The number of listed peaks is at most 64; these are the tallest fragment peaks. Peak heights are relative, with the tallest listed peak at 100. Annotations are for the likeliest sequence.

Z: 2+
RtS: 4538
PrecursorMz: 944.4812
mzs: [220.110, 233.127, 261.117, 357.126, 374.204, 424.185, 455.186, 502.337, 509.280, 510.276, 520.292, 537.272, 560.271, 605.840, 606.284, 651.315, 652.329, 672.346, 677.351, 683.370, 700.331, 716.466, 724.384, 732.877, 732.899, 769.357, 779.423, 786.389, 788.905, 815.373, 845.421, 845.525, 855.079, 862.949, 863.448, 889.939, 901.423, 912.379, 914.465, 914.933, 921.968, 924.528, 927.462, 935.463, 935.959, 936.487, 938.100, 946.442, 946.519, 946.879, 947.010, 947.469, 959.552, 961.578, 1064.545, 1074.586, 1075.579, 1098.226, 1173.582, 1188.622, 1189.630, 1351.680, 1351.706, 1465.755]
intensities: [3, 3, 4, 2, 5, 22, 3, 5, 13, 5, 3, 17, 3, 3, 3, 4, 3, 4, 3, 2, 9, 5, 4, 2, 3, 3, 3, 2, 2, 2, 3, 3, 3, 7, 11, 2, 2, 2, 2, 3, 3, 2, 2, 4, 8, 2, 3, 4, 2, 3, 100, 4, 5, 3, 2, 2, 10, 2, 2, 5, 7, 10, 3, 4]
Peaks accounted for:
ion	m/z
y4	502.337
y6 +TL	716.466
y8 +DQ	959.552
y9 +D	1074.586
y10 +N	1188.622
y11 +Y	1351.680
y12^2+ +I	732.899
y14^2+ +P(ox)F	862.949
b3 +YP(ox)F	424.185
b4 +I	537.272
b5 +Y	700.331
y12-NH3^2+	724.384
b7-NH3	912.379
a4	509.280
prec-H2O^2+	935.463
prec-NH3^2+	935.959
int P(ox)FI	374.204
int P(ox)FIYN	651.315
y14^2+ M+1	863.448
y10 M+1	1189.630
Likeliest peptide: YP(ox)FIYNDDQTLTLLR
ID confidence: 0.60
Other candidates: something else 0.40
Neutral mass: 1886.948 Da

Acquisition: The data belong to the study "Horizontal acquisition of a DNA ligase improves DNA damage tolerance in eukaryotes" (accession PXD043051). Species sampled: Adineta vaga. Conditions of this sample: material: whole animal soluble protein extract. Cleaved with trypsin. Data acquired on timsTOF Pro.